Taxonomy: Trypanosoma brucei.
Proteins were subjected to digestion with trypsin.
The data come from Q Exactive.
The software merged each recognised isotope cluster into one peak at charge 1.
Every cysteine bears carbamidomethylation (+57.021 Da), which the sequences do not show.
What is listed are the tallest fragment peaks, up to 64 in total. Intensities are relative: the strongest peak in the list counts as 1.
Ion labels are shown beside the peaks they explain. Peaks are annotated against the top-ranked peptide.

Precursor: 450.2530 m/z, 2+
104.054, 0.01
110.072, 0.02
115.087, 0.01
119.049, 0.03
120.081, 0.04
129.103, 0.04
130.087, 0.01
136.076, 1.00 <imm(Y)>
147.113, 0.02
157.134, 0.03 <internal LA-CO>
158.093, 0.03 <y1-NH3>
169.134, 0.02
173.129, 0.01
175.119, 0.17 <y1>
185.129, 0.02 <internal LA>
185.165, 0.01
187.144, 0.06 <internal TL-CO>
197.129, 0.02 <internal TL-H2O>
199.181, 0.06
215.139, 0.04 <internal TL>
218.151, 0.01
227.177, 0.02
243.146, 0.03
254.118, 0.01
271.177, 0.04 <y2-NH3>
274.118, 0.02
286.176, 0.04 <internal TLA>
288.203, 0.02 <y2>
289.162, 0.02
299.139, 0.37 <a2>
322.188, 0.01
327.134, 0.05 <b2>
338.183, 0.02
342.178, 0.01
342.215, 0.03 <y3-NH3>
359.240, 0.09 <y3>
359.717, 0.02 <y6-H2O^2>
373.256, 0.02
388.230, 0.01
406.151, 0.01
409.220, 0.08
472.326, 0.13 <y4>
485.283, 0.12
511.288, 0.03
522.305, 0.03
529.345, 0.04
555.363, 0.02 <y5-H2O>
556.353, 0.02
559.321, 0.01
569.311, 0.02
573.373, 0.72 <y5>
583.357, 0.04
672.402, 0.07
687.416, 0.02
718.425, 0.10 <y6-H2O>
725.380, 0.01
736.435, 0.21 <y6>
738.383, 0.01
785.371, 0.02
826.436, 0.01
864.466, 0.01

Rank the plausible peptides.
YYTLAIR
Confidence: secure